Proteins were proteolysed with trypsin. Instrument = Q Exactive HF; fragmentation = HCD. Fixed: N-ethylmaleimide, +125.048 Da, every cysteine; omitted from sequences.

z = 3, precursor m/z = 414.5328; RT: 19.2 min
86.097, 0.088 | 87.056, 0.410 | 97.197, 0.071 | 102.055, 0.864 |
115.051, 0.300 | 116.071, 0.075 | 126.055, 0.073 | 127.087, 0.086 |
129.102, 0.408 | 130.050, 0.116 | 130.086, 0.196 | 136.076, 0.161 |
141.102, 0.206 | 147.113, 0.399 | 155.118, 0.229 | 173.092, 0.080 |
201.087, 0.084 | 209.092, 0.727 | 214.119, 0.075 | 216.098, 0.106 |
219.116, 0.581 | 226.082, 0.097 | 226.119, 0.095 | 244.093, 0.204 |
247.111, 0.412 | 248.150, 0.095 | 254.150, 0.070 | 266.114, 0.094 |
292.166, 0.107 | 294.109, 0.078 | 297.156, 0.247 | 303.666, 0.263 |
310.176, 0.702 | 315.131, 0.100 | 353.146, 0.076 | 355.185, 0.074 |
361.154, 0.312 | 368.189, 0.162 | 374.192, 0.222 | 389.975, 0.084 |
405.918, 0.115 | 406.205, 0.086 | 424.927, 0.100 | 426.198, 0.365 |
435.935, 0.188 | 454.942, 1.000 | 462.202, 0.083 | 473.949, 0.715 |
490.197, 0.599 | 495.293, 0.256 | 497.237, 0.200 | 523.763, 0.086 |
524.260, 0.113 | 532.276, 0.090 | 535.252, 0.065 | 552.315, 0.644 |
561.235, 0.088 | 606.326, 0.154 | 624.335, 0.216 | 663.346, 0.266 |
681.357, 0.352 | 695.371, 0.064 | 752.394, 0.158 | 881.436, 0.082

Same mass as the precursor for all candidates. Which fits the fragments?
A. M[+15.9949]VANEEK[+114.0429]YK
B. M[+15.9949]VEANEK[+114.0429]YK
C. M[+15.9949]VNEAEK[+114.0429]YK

Chosen: C (M[+15.9949]VNEAEK[+114.0429]YK). Matching the b and y ions to the spectrum gives 6 for A, 6 for B and 10 for C.

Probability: 99%
Ions assigned: 87.056 is immonium N, 102.055 is immonium E, 129.102 is y1-H2O, 130.086 is y1-NH3, 136.076 is immonium Y, 147.113 is y1, 219.116 is a2, 247.111 is b2, 292.166 is y2-H2O, 297.156 is b3-CH4SO, 310.176 is y2, 315.131 is NEA internal, 361.154 is b3, 368.189 is y5-NH3^2, 426.198 is b4-CH4SO, 462.202 is a4, 490.197 is b4, 497.237 is b5-CH4SO, 535.252 is EK[+114.0429]Y internal, 552.315 is y3, 561.235 is b5, 663.346 is y4-H2O, 681.357 is y4, 752.394 is y5, 881.436 is y6